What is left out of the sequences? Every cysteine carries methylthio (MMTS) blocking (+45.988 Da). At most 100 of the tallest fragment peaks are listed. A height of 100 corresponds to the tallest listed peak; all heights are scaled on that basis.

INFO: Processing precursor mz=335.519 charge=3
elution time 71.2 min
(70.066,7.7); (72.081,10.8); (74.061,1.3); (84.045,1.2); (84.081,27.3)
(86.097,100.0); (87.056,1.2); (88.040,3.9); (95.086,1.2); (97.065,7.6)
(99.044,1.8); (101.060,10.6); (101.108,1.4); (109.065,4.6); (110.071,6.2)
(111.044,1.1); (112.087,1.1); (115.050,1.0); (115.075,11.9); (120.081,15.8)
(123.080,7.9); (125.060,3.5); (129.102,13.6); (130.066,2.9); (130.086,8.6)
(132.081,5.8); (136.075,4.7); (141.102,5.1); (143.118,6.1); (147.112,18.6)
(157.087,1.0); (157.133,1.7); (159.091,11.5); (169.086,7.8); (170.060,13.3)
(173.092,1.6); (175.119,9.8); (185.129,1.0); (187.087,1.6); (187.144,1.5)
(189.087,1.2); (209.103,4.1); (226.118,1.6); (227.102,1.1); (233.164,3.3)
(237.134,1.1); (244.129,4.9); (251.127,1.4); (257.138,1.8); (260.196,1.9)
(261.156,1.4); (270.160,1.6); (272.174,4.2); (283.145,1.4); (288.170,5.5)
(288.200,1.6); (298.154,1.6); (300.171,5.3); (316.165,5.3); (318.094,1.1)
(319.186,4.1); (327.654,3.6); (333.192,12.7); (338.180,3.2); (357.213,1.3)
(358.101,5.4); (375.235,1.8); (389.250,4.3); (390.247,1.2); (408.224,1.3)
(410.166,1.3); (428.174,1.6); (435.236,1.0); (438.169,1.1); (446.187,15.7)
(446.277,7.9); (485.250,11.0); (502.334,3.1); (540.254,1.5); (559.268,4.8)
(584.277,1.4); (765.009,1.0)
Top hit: KDSDLLWK (0.99)
Modified residues: none; Monoisotopic mass: 1003.5338 Da; Bond coverage: 5 of 7; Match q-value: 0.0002; Neutral mass: 1003.535 Da; Order not fixed by the main ion series: K1-D2, S3-D4
Interpreted peaks:
m/z 74.061: y1++
m/z 84.081: immonium K-NH3
m/z 86.097: immonium L/I
m/z 88.040: immonium D
m/z 101.108: a1+
m/z 129.102: y1-H2O+
m/z 130.086: y1-NH3+
m/z 147.112: y1+
m/z 159.091: immonium W
m/z 226.118: b2-H2O+
m/z 227.102: b2-NH3+
m/z 244.129: b2+
m/z 272.174: int(LW-CO)
m/z 300.171: int(LW)
m/z 316.165: y2-NH3+
m/z 318.094: int(DSD)
m/z 333.192: y2+
m/z 428.174: b4-H2O+
m/z 446.187: b4+
m/z 446.277: y3+
m/z 559.268: b5+

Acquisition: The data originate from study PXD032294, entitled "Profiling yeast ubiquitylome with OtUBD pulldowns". Organism of origin: Saccharomyces cerevisiae. The sample: material: whole cell lysate, affinity pulldown eluate; medium: YPD; time: mid-exponential phase. The proteins were cleaved with trypsin. The instrument was Q Exactive.